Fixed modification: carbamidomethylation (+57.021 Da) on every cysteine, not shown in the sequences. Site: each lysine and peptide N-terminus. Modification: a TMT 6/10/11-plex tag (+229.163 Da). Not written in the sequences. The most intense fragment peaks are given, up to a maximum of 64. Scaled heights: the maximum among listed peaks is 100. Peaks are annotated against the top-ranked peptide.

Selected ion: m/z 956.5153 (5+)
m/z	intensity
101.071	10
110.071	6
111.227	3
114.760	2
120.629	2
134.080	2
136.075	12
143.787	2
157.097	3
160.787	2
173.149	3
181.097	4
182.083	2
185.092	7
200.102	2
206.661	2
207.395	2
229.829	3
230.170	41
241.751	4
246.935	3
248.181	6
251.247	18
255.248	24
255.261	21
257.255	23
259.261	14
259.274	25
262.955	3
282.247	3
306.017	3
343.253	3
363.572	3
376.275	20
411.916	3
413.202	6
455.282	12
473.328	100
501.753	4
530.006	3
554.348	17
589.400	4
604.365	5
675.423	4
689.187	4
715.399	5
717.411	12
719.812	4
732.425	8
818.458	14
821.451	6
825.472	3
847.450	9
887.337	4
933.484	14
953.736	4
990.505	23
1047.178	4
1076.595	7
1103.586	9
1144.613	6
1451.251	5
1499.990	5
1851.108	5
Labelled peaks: imm(Q) 101.071, imm(H) 110.071, imm(Y) 136.075, whole tag 230.170, y1 376.275, PSLD internal 413.202, b2 455.282, y2 473.328, b3 554.348, y3 604.365, y4-NH3 715.399, b4 717.411, y4 732.425, b5 818.458, y5 847.450, y8 1144.613
Assignment: PQVYTNGLQADVHDKPDQLEKPLTMQPSLDQMPK
Chance of being right: 90%
Could also be: n/a
Elemental formula: C200[13C]16H349N49[15N]4O63S2
Error: -4.0 ppm
Bonds covered: 10 of 33
Source protein: Vitellogenin (MGAL_10B083961, A0A8B6F3S5)
Measured neutral mass: 4777.540 Da
Peptide ends: one end was not made by the enzyme
Order not shown by the fragments: P1-Q2, N6-Q26, P27-L29

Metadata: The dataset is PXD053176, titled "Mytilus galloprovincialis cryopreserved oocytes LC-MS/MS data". Species of origin: Mytilus galloprovincialis. Conditions of this sample: material: oocytes; multiplexed conditions: seawater control, DMSO 1.5 M, ethylene glycol 1.5 M, each cryoprotectant with flash freezing or monitored slow freezing; fraction: 6. The peptides result from digestion with trypsin. Measurements were performed with LTQ Orbitrap Elite as the instrument.